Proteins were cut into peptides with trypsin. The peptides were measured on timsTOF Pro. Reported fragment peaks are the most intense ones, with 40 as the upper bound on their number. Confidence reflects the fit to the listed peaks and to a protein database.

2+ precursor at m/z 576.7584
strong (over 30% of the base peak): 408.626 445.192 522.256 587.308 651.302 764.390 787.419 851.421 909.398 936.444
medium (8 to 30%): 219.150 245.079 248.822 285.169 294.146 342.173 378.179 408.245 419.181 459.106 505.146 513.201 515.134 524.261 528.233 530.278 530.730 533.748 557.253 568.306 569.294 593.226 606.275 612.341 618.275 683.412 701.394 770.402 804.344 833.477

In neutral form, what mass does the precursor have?
Evaluating 2 × (m/z − 1.00728) gives 1151.502 Da.

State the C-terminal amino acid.
Lysine [K].

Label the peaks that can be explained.
294.146,y2
445.192,int SLED
522.256,y4
651.302,y5
764.390,y6
787.419,y7-64
851.421,y7

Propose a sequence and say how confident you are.
DGESLEDLM[Oxidation]K - 99%

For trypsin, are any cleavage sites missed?
No, none.